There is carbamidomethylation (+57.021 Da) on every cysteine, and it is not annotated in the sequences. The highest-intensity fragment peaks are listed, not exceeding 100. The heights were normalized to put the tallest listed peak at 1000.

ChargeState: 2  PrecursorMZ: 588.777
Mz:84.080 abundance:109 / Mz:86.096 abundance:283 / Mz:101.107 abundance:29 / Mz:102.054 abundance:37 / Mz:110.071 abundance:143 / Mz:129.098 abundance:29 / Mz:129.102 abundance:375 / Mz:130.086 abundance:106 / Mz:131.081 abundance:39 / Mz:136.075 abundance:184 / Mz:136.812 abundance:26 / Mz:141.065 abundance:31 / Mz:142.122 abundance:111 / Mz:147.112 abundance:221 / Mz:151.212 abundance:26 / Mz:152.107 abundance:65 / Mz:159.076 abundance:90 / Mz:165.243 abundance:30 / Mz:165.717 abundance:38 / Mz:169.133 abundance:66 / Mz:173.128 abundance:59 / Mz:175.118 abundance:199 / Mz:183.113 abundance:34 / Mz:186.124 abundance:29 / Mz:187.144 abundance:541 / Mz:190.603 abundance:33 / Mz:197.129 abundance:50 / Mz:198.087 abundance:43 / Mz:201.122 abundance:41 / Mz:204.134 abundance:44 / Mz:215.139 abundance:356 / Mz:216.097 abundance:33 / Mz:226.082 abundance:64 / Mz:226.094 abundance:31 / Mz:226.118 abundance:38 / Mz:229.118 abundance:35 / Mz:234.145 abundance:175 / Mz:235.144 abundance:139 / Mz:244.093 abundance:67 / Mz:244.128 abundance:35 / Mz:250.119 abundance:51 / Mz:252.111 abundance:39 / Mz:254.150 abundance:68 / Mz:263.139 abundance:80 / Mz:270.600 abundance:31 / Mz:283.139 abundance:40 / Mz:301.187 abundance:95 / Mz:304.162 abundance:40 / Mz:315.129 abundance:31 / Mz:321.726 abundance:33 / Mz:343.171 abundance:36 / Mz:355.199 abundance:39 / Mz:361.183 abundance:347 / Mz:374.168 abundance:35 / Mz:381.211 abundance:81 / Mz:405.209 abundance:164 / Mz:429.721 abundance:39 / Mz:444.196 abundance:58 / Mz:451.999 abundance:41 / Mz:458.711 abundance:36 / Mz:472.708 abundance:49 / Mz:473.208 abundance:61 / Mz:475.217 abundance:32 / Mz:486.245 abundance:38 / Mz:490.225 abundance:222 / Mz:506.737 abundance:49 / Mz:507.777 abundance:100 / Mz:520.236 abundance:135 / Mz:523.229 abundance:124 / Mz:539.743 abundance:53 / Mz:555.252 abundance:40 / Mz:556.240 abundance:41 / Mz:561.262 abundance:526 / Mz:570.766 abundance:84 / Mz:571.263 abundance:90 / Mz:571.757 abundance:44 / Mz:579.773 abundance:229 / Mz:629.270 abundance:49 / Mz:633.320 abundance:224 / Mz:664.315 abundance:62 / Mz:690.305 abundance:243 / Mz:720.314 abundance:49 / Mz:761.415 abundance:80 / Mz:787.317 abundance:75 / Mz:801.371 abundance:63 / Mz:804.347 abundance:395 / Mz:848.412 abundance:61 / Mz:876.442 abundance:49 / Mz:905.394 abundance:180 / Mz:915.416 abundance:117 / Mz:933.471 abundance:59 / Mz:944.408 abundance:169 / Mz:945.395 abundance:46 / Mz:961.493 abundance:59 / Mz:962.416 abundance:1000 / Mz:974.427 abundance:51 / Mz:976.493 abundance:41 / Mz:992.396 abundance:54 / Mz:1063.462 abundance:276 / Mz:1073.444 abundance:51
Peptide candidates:
1) LTGTNEAEGRE, probability 99%
Mods: none
Molecular formula: C46H77N15O21
Calculated mass: 1175.5418 Da
Bond coverage: 9 of 10
Source protein: Succinate--CoA ligase [ADP-forming] subunit beta (sucC, A0A1P8JJ18)
Protein's organism: Prevotella intermedia
Neutral mass: 1175.539 Da
Residues whose order the peaks leave open: R10-E11
Marked peaks:
| m/z | ion |
|---|---|
| 304.162 | y2 |
| 361.183 | y3 |
| 490.225 | y4 |
| 561.262 | y5 |
| 690.305 | y6 |
| 804.347 | y7 |
| 905.394 | y8 |
| 962.416 | y9 |
| 1063.462 | y10 |
| 215.139 | b2 |
| 343.171 | y3-H2O |
| 787.317 | y7-NH3 |
| 444.196 | y8-H2O²⁺ |
| 944.408 | y9-H2O |
| 945.395 | y9-NH3 |
| 472.708 | y9-H2O²⁺ |
| 523.229 | y10-H2O²⁺ |
| 197.129 | b2-H2O |
| 254.150 | b3-H2O |
| 355.199 | b4-H2O |
| 506.737 | b10-NH3²⁺ |
| 187.144 | a2 |
| 579.773 | p-H2O²⁺ |
| 131.081 | internal-TG-CO |
| 141.065 | internal-TG-H2O |
| 159.076 | internal-TG |
| 198.087 | internal-TN-H2O |
| 216.097 | internal-TN |
| 226.082 | internal-NE-H2O |
| 244.093 | internal-NE |
| 315.129 | internal-NEA |
| 374.168 | internal-TGTN |
| 86.096 | immonium L/I |
| 102.054 | immonium E |

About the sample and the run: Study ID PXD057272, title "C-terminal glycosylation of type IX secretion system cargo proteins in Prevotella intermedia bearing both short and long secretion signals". The sample comes from Prevotella intermedia ATCC 25611 = DSM 20706. Recorded for this sample: strain: ATCC 25611; medium: brain-heart infusion and tryptic soy broth with hemin, vitamin K and cysteine; time: 24 h growth. The digest was prepared with trypsin. Instrument used: Orbitrap Fusion Lumos.